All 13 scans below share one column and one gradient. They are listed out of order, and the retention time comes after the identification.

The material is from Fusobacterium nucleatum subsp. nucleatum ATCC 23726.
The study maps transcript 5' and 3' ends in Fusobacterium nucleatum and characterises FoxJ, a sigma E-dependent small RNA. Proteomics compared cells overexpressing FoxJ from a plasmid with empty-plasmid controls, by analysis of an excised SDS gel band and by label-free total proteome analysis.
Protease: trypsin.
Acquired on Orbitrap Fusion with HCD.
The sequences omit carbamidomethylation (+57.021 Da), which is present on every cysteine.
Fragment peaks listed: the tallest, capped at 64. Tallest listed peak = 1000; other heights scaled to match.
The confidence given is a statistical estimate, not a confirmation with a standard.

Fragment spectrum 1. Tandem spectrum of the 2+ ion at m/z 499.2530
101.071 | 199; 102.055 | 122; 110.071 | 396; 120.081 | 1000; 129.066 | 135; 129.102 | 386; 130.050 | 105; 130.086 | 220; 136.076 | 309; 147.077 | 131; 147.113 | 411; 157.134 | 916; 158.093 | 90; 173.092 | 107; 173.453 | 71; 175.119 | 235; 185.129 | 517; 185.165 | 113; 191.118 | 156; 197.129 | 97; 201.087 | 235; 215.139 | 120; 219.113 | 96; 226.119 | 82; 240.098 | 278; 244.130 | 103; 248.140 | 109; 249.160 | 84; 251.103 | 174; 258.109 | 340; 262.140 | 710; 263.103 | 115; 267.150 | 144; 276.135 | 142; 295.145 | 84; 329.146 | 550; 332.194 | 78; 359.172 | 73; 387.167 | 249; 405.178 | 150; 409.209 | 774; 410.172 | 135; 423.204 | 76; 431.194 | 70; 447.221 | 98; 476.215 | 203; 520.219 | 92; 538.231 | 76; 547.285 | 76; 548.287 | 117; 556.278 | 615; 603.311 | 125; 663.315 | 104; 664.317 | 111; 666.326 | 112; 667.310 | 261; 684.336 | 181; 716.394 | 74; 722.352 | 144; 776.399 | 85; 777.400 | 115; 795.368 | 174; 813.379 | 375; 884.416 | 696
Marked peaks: y1 = 147.113, y2 = 262.140, y3 = 409.209, y4 = 556.278, y5 = 684.336, y6 = 813.379, y7 = 884.416, b2 = 185.129, y1-H2O = 129.102, y1-NH3 = 130.086, y2-H2O = 244.130, y5-H2O = 666.326, y5-NH3 = 667.310, y6-H2O = 795.368, a2 = 157.134, int(AE-CO) = 173.092, int(AE) = 201.087, int(EQ-H2O) = 240.098, int(QF-CO) = 248.140, int(EQ) = 258.109, int(FD) = 263.103, int(FF-CO) = 267.150, int(QF) = 276.135, int(FF) = 295.145, int(AEQ) = 329.146, int(EQF-H2O) = 387.167, int(EQF) = 405.178, int(FFD) = 410.172, int(QFF) = 423.204, int(AEQF) = 476.215, int(QFFD) = 538.231, Imm-Q = 101.071, Imm-E = 102.055, Imm-F = 120.081
Match: IAEQFFDK (0.99)
Recorded at 68.0 min

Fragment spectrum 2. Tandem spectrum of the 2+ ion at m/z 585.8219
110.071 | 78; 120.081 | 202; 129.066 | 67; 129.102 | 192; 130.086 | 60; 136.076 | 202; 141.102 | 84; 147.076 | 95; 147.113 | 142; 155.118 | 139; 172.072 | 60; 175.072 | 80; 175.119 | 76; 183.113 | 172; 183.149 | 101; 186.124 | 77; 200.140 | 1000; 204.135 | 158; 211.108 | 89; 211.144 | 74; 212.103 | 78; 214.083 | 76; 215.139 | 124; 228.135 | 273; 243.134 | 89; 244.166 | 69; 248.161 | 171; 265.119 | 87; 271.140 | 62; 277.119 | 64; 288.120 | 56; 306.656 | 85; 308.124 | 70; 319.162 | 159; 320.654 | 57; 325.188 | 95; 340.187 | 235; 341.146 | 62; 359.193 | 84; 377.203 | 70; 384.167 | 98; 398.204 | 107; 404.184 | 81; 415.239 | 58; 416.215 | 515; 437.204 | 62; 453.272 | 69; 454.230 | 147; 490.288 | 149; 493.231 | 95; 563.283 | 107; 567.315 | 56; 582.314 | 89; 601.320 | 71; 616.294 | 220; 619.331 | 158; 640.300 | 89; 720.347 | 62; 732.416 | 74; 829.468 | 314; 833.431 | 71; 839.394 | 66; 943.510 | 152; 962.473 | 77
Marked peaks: y1 = 147.113, y2 = 248.161, y3 = 377.203, y4 = 490.288, y5 = 619.331, y6 = 732.416, y7 = 829.468, y7++ = 415.239, y8 = 943.510, b2 = 228.135, y1-H2O = 129.102, y1-NH3 = 130.086, y3-H2O = 359.193, y5-H2O = 601.320, b2-NH3 = 211.108, a2 = 200.140, int(INP) = 325.188, int(PIE) = 340.187, int(PIEI) = 453.272, int(NPIE) = 454.230, int(PIEIE) = 582.314
Match: NINPIEIETK (0.99)
Recorded at 69.1 min

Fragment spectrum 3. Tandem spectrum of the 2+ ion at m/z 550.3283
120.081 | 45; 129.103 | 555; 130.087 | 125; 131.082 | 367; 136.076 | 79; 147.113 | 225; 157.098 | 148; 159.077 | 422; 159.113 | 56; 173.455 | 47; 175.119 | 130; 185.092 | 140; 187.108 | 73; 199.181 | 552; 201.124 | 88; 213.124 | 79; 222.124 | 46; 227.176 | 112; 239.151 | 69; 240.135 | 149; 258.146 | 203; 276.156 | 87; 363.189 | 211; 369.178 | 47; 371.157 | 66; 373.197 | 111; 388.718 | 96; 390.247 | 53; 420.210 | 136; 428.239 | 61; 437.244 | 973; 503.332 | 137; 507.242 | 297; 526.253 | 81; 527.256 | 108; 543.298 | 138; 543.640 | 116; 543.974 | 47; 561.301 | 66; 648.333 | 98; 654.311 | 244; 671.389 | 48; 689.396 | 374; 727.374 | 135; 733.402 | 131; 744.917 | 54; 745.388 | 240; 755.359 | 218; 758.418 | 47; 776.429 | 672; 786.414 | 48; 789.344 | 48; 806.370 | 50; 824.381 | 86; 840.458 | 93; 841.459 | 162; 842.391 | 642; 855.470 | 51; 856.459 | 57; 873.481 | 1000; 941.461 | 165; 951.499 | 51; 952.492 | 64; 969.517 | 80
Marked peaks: y1 = 147.113, y3 = 390.247, y4 = 503.332, y6 = 689.396, y7 = 776.429, y7++ = 388.718, y8 = 873.481, y8++ = 437.244, b2 = 227.176, y1-H2O = 129.103, y1-NH3 = 130.087, y6-H2O = 671.389, y7-H2O = 758.418, y8-H2O = 855.470, y8-NH3 = 856.459, y8-H2O++ = 428.239, a2 = 199.181, int(PS-CO) = 157.098, int(PS) = 185.092, int(IS) = 201.124, int(PSGE) = 371.157
Match: IIPSGEISRK (0.99)
Looks chimeric with: SAVSTFSGSEK (2+, m/z 550.27): b2 = 159.077, b3 = 258.146, y2 = 276.156, y3 = 363.189, y4 = 420.210, y5 = 507.242, y6 = 654.311, y7 = 755.359, b9 = 824.381, y8 = 842.391, y9 = 941.461
Recorded at 43.7 min

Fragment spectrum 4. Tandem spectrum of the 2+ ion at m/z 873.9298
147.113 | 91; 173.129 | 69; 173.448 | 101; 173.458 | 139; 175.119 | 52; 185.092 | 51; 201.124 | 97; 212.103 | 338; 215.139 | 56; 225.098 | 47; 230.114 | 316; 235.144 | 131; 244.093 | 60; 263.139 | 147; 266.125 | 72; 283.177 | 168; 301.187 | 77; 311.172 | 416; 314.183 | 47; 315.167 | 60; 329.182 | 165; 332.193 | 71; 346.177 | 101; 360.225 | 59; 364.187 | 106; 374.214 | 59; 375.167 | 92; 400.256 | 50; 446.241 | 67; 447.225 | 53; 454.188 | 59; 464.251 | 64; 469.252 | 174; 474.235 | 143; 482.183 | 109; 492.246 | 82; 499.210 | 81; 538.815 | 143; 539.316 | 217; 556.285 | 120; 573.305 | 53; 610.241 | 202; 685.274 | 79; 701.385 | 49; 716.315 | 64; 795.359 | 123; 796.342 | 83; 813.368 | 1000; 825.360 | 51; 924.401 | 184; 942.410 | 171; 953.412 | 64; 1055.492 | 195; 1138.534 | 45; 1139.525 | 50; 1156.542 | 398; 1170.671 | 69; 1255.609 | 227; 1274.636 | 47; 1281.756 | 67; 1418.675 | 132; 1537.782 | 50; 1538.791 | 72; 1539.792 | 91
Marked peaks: y1 = 147.113, y3 = 332.193, y4 = 469.252, y5 = 556.285, y6 = 716.315, y7 = 813.368, y8 = 942.410, y9 = 1055.492, y10 = 1156.542, y11 = 1255.609, y12 = 1418.675, b3 = 230.114, b4 = 329.182, b5 = 492.246, y3-H2O = 314.183, y3-NH3 = 315.167, y7-H2O = 795.359, y7-NH3 = 796.342, y8-H2O = 924.401, y10-H2O = 1138.534, y10-NH3 = 1139.525, b3-H2O = 212.103, b4-H2O = 311.172, b5-H2O = 474.235, b6-H2O = 573.305, a4 = 301.187, a5 = 464.251, int(TV-CO) = 173.129, int(TV) = 201.124, int(TL) = 215.139, int(SH) = 225.098, int(VY-CO) = 235.144, int(VY) = 263.139, int(HQ) = 266.125, int(TVY-H2O) = 346.177, int(TVY) = 364.187, int(PCSH) = 482.183, int(PCSHQ) = 610.241
Match: GATVYVTLEPCSHQGK (0.99)
Recorded at 65.0 min

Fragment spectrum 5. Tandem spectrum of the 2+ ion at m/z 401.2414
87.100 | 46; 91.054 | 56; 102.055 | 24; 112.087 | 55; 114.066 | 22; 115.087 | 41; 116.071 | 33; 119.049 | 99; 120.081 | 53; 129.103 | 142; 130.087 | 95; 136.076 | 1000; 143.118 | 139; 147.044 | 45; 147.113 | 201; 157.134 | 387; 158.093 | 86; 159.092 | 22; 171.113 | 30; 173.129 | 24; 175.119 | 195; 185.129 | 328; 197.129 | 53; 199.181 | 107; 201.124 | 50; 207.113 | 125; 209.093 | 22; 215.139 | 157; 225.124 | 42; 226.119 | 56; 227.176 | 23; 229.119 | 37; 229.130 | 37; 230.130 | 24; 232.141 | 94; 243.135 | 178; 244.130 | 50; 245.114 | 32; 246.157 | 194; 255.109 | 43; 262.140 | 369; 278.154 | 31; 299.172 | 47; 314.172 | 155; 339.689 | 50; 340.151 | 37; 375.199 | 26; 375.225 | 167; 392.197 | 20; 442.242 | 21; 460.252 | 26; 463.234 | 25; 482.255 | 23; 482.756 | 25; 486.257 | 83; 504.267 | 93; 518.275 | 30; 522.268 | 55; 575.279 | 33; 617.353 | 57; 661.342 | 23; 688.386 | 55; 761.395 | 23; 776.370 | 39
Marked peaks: y1 = 147.113, y2 = 262.140, y3 = 375.225, y4 = 504.267, y5 = 617.353, y6 = 688.386, b2 = 185.129, y1-H2O = 129.103, y1-NH3 = 130.087, y2-H2O = 244.130, y2-NH3 = 245.114, y4-H2O = 486.257, a2 = 157.134, int(AIE) = 314.172, Imm-E = 102.055
Match: IAIEIDK (0.99)
Recorded at 61.7 min

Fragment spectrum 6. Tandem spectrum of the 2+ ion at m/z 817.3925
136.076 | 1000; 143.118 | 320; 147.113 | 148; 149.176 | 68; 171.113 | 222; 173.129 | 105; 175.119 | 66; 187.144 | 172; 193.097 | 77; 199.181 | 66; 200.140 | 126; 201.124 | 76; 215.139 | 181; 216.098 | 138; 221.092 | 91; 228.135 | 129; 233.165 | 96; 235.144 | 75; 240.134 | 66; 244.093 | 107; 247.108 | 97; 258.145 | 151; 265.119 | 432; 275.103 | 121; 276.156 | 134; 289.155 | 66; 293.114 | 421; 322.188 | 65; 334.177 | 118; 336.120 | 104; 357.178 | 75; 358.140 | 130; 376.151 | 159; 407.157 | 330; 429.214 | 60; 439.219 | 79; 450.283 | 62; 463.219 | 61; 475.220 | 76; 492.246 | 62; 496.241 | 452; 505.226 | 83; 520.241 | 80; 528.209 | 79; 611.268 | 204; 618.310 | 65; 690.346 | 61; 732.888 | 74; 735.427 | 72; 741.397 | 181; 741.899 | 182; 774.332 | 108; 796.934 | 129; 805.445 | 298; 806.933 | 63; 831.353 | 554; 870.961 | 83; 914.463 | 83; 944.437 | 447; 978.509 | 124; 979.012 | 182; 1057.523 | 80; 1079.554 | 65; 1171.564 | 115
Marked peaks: y1 = 147.113, y2 = 276.156, y3 = 439.219, y4 = 496.241, y5 = 611.268, y6 = 774.332, y7 = 831.353, y8 = 944.437, y9 = 1057.523, y10 = 1171.564, b2 = 171.113, b3 = 334.177, b4 = 463.219, b6 = 690.346, y2-H2O = 258.145, a2 = 143.118, int(GY-CO) = 193.097, int(NI-CO) = 200.140, int(EN-CO) = 216.098, int(GY) = 221.092, int(NI) = 228.135, int(EN) = 244.093, int(YE-CO) = 265.119, int(YE-H2O) = 275.103, int(YE) = 293.114, int(GYD) = 336.120, int(ENI) = 357.178, int(YEN) = 407.157, int(YENI) = 520.241, Imm-Y = 136.076
Match: AVYENILGYDGYEK (0.99)
Recorded at 86.6 min

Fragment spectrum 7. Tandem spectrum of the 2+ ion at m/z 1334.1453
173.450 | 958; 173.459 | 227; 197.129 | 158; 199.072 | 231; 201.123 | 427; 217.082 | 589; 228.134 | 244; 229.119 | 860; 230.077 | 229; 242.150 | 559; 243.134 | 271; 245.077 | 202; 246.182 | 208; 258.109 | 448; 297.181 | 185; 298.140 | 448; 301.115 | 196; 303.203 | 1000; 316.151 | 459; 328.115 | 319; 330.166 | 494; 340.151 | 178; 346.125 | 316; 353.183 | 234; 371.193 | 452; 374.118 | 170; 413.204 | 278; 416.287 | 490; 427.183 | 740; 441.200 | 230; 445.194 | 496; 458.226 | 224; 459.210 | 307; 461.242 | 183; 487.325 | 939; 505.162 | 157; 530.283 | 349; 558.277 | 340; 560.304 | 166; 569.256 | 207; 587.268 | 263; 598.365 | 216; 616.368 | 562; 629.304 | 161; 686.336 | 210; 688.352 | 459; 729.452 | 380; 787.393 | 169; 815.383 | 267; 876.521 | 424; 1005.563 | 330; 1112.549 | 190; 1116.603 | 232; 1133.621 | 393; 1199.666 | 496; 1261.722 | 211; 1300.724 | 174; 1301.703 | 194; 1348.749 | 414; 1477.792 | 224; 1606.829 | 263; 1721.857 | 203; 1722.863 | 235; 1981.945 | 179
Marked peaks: y2 = 246.182, y3 = 303.203, y4 = 416.287, y5 = 487.325, y6 = 616.368, y7 = 729.452, y8 = 876.521, y9 = 1005.563, y10 = 1133.621, y11 = 1261.722, y12 = 1348.749, y13 = 1477.792, y14 = 1606.829, y15 = 1721.857, y17 = 1981.945, b2 = 229.119, b3 = 316.151, b4 = 445.194, b5 = 558.277, b6 = 686.336, b7 = 815.383, y10-NH3 = 1116.603, b3-H2O = 298.140, b4-H2O = 427.183, a2 = 201.123, a5 = 530.283, int(ES-H2O) = 199.072, int(ES) = 217.082, int(LQ) = 242.150, int(EL) = 243.134, int(DE) = 245.077, int(QE) = 258.109, int(ESE-H2O) = 328.115, int(SEL) = 330.166, int(ESE) = 346.125, int(ELQ-H2O) = 353.183, int(ELQ) = 371.193, int(DEE) = 374.118, int(SELQ) = 458.226, int(ESEL) = 459.210, int(FLEA) = 461.242, int(EMDE) = 505.162, y15 13C = 1722.863
Match: VESELQEMDEESKQEFLEALGVK (0.99)
Recorded at 114.6 min

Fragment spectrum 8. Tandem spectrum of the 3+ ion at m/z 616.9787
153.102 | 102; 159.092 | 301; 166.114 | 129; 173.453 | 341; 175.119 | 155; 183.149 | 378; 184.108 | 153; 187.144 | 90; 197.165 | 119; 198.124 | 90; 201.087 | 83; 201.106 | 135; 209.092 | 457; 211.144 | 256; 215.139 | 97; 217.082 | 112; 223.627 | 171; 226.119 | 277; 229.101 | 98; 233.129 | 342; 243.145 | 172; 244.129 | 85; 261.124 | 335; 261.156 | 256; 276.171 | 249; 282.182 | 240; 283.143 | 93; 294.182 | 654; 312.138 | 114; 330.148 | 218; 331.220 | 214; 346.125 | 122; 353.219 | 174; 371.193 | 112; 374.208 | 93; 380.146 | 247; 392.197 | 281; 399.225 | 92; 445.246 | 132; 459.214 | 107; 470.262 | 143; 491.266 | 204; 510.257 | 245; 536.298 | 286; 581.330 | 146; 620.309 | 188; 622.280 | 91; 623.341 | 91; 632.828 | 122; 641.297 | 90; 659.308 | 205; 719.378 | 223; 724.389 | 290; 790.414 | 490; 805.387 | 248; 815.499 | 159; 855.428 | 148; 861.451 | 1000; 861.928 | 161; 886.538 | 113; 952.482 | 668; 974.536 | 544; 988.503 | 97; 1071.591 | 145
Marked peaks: y2 = 294.182, y4 = 510.257, y5 = 623.341, y6 = 724.389, y7 = 855.428, y8 = 952.482, b2 = 243.145, b5 = 622.280, y2-H2O = 276.171, b2-NH3 = 226.119
Match: NKTDYFKPMTITDFK (0.99)
Recorded at 80.5 min

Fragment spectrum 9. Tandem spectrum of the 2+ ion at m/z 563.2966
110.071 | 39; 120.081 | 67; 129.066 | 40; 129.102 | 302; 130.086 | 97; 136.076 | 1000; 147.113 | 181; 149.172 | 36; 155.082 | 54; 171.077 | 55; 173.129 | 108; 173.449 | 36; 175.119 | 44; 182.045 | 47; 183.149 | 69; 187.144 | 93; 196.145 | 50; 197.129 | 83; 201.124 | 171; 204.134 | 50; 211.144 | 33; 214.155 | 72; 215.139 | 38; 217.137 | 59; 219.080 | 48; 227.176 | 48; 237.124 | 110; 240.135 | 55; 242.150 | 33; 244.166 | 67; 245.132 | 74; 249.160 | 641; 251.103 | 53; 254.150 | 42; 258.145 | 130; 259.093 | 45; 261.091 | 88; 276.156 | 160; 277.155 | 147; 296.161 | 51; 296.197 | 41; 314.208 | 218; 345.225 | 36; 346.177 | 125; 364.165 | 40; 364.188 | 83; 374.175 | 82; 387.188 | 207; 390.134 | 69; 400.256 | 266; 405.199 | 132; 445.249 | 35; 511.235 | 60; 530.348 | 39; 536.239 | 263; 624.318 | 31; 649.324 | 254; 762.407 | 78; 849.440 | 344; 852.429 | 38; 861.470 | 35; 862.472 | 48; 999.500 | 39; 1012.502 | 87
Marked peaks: y1 = 147.113, y2 = 276.156, y3 = 405.199, y4 = 536.239, y5 = 649.324, y6 = 762.407, y7 = 849.440, y8 = 1012.502, b2 = 277.155, b3 = 364.188, y1-H2O = 129.102, y1-NH3 = 130.086, y2-H2O = 258.145, y3-H2O = 387.188, b3-H2O = 346.177, a2 = 249.160, int(SI-CO) = 173.129, int(SI) = 201.124, int(LM-CO) = 217.137, int(IL) = 227.176, int(LM) = 245.132, int(YS) = 251.103, int(EE) = 259.093, int(ME) = 261.091, int(SIL-H2O) = 296.197, int(SIL) = 314.208, int(LME) = 374.175, int(MEE) = 390.134, int(SILM) = 445.249, Imm-Y = 136.076
Match: LYSILMEEK (0.99)
Recorded at 81.1 min

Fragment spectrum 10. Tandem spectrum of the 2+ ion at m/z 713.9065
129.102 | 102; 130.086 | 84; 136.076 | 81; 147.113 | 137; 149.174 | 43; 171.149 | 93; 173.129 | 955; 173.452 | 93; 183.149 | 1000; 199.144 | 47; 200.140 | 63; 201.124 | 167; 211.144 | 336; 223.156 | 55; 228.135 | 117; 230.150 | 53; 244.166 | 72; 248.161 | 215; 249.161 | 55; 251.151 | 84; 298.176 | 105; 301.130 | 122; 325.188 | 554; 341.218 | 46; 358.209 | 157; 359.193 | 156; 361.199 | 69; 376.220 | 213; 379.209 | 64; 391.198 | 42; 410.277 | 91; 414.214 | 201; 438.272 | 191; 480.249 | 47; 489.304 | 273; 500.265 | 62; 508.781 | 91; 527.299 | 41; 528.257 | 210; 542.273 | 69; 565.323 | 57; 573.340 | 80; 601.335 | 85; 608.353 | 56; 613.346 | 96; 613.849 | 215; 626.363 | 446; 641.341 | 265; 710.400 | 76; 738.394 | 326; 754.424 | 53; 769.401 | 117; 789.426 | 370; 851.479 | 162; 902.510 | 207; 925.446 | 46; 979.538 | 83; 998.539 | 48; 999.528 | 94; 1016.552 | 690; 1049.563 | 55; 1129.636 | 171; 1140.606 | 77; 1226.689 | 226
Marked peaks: y1 = 147.113, y2 = 248.161, y3 = 376.220, y4 = 489.304, y5 = 626.363, y6 = 789.426, y7 = 902.510, y8 = 1016.552, y8++ = 508.781, y9 = 1129.636, y9++ = 565.323, y10 = 1226.689, y10++ = 613.849, b2 = 201.124, b3 = 298.176, y1-H2O = 129.102, y1-NH3 = 130.086, y2-H2O = 230.150, y3-H2O = 358.209, y3-NH3 = 359.193, y5-H2O = 608.353, y8-H2O = 998.539, y8-NH3 = 999.528, y8-NH3++ = 500.265, a2 = 173.129, int(LP-CO) = 183.149, int(IN-CO) = 200.140, int(LP) = 211.144, int(HI-CO) = 223.156, int(IN) = 228.135, int(HI) = 251.151, int(YH) = 301.130, int(PIN) = 325.188, int(INL) = 341.218, int(HIQ) = 379.209, int(NLY) = 391.198, int(LYH) = 414.214, int(LPIN) = 438.272, int(LYHI) = 527.299, int(NLYH) = 528.257, int(YHIQ) = 542.273, int(PINLY) = 601.335, int(PINLYH) = 738.394, Imm-Y = 136.076
Match: SLPINLYHIQTK (0.99)
Recorded at 81.8 min

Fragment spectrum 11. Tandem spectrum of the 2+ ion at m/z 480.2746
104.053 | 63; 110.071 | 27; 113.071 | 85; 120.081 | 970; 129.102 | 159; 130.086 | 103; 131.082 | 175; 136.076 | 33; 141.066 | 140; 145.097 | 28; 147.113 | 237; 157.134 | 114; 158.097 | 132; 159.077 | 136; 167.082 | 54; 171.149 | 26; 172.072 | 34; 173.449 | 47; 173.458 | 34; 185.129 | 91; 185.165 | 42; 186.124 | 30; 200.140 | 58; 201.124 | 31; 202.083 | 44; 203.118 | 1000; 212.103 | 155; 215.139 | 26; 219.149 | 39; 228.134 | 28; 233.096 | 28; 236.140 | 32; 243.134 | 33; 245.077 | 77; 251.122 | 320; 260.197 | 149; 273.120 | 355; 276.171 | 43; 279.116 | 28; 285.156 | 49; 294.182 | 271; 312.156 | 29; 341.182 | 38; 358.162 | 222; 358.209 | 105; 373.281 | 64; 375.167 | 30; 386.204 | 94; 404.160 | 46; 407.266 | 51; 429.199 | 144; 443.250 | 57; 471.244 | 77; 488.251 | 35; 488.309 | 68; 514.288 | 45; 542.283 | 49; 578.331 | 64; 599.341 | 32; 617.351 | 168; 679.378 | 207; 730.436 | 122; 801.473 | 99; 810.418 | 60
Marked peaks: y1 = 147.113, y2 = 260.197, y3 = 373.281, y4 = 488.309, y5 = 617.351, y6 = 730.436, y7 = 801.473, b2 = 159.077, y1-H2O = 129.102, y1-NH3 = 130.086, y5-H2O = 599.341, y8-NH3++ = 443.250, b2-H2O = 141.066, b3-H2O = 212.103, a2 = 131.082, int(LED) = 358.162, int(ALED) = 429.199, int(LEDI) = 471.244
Match: GTALEDIIK (0.99)
Recorded at 80.1 min

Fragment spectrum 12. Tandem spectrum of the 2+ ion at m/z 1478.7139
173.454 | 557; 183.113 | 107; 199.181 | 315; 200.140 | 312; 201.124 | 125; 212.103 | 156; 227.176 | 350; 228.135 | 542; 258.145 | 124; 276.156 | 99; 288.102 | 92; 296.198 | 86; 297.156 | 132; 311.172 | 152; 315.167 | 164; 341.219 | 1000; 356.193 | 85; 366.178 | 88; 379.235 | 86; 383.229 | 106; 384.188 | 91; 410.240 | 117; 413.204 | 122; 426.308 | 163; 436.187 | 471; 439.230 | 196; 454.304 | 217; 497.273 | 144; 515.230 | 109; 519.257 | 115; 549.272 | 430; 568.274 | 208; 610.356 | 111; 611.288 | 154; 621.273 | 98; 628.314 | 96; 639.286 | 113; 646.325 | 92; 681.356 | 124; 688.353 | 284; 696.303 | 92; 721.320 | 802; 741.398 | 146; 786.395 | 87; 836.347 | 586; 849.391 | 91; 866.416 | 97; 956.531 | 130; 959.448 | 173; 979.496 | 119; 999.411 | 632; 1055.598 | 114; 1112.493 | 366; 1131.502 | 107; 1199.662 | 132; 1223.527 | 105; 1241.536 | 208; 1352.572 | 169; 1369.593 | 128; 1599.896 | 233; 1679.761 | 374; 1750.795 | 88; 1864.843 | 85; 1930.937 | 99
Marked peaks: y2 = 276.156, y3 = 436.187, y4 = 549.272, y6 = 721.320, y7 = 836.347, y8 = 999.411, y9 = 1112.493, y10 = 1241.536, y11 = 1369.593, y14 = 1679.761, y15 = 1750.795, y16 = 1864.843, b2 = 227.176, b3 = 341.219, b4 = 454.304, b9 = 979.496, y2-H2O = 258.145, y10-H2O = 1223.527, y11-NH3 = 1352.572, b6-H2O = 610.356, b7-H2O = 741.398, a2 = 199.181, a4 = 426.308, int(IS-H2O) = 183.113, int(IN-CO) = 200.140, int(IS) = 201.124, int(PN) = 212.103, int(IN) = 228.135, int(NIS-H2O) = 297.156, int(PNV) = 311.172, int(NIS) = 315.167, int(GINA) = 356.193, int(PNVQ) = 439.230, int(PNVQE) = 568.274, int(PNVQEL) = 681.356
Match: IINISSMYGINAPNVQELYDGDLCEK (0.99)
Recorded at 114.9 min

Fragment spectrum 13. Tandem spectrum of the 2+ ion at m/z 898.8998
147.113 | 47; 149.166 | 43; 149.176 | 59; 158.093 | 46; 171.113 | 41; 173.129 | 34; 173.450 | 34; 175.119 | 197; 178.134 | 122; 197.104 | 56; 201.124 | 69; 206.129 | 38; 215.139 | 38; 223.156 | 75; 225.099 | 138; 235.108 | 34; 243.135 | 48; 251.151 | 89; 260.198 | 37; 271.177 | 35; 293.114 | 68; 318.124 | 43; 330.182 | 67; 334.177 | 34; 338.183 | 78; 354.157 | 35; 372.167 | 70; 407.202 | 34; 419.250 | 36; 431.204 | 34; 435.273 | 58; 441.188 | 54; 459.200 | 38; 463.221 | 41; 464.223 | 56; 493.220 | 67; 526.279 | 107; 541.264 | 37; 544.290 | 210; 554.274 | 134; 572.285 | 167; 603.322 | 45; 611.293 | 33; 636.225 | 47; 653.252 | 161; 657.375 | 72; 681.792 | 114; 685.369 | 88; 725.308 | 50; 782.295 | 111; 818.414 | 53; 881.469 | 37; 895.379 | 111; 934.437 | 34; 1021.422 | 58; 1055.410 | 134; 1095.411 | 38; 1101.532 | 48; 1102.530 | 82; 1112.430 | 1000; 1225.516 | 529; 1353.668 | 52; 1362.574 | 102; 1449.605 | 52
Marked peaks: y1 = 175.119, y4 = 493.220, y5 = 653.252, y6 = 782.295, y7 = 895.379, y8 = 1055.410, y9 = 1112.430, y10 = 1225.516, y11 = 1362.574, y11++ = 681.792, y12 = 1449.605, y12++ = 725.308, b2 = 201.124, b5 = 572.285, b6 = 685.369, y1-NH3 = 158.093, y2-NH3 = 318.124, y5-NH3 = 636.225, y9-NH3 = 1095.411, b3-H2O = 330.182, b5-H2O = 554.274, a2 = 173.129, a5 = 544.290, a6 = 657.375, int(LG) = 171.113, int(SH-CO) = 197.104, int(LE-CO) = 215.139, int(HL-CO) = 223.156, int(SH) = 225.099, int(SF) = 235.108, int(LE) = 243.135, int(HL) = 251.151, int(SHL) = 338.183, int(FSH-H2O) = 354.157, int(FSH) = 372.167, int(SFSH) = 459.200
Match: LSFSHLGCLECGTCR (0.99)
Recorded at 77.8 min